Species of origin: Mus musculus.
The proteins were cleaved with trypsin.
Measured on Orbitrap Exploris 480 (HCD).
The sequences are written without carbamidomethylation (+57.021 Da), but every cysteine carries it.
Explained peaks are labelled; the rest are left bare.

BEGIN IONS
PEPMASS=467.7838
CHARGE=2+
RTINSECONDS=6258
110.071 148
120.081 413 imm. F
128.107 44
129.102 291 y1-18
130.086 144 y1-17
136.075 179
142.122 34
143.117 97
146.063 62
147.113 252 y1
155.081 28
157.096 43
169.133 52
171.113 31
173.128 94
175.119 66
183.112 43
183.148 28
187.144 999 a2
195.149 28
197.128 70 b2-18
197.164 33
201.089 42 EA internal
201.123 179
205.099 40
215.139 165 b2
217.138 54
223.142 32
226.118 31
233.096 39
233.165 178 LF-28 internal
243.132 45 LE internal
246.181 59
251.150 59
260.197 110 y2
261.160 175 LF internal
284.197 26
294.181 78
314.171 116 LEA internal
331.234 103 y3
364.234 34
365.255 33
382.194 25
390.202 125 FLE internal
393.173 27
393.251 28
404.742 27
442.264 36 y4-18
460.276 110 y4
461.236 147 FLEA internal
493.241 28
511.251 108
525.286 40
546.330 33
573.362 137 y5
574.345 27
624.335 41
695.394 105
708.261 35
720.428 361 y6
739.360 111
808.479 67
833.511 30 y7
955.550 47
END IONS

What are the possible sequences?
1. TLFLEALK (99%)
Probable second peptide in the scan: VTMLFLGLHNVR, 3+, precursor 467.27. Ions: y1 175.12, b2 201.12, y4 525.29, y6 695.39, y7 808.48, y8 955.55